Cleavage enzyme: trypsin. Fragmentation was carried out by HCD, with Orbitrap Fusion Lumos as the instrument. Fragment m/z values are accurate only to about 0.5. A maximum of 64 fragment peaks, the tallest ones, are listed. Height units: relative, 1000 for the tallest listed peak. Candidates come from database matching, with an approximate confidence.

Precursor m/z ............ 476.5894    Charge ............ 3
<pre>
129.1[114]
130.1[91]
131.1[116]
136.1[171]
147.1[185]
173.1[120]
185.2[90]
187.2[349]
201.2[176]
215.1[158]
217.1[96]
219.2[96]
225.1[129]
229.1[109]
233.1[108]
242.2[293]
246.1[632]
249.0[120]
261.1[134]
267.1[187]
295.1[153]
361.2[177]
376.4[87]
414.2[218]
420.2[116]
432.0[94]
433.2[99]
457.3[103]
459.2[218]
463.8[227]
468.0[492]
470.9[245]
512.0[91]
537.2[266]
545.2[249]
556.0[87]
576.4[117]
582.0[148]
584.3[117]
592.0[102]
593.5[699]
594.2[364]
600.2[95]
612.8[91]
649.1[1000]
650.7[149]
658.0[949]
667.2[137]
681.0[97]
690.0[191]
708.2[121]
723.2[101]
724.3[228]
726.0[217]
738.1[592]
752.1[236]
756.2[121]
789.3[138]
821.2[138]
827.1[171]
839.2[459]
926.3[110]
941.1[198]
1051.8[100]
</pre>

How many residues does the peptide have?
12 amino acid residues.

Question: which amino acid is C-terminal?
K (lysine).

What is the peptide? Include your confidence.
1. IQLFVHDVDDVK (firm)

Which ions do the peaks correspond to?
129.1 y1-H2O | 147.1 y1 | 225.1 b2-NH3 | 229.1 y2-NH3 | 242.2 b2 | 246.1 y2 | 361.2 y3 | 414.2 y7++ | 459.2 y4-NH3 | 463.8 y8++ | 468.0 b8-H2O++ | 470.9 prec-H2O+++ | 537.2 y9++ | 584.3 b5-NH3 | 592.0 b10++ | 593.5 y10++ | 658.0 y11++ | 926.3 y8

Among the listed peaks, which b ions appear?
b2 and b10.

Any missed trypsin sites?
No missed cleavages.

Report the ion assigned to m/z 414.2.
The ion at m/z 414.2 is y7++, corresponding to the last 7 residues (HDVDDVK), charge 2+.